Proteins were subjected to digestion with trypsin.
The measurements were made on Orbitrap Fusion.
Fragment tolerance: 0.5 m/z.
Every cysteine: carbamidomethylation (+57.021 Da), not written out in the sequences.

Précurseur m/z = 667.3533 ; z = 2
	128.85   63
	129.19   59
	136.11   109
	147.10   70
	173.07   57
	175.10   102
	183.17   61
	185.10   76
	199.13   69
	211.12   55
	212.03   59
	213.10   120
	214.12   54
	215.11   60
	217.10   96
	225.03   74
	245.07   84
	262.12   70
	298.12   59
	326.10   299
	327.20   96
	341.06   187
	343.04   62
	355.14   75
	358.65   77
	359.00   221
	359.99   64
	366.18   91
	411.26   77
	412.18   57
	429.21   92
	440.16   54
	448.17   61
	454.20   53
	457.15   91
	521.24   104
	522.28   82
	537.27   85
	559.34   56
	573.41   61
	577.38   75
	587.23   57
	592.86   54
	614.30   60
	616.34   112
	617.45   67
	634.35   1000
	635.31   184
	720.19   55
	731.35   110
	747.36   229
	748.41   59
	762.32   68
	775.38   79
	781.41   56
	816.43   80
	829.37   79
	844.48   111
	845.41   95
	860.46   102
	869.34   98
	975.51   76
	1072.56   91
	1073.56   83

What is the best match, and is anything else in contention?
FNPDLIPTSTTK - very strong

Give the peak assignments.
  147.10 y1
  245.07 b2-NH3
  262.12 b2
  341.06 b3-H2O
  359.00 b3
  359.99 b3 13C
  457.15 b4-NH3
  537.27 y5
  559.34 a5
  587.23 b5
  616.34 y6-H2O
  634.35 y6
  635.31 y6 13C
  747.36 y7
  748.41 y7 13C
  860.46 y8
  975.51 y9
  1072.56 y10

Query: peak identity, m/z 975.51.
Identity of m/z 975.51: y9 - the last 9 residues (DLIPTSTTK), charge 1+.

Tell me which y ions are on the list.
y1, y5, y6, y7, y8, y9 and y10.

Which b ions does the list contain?
b2, b3 and b5.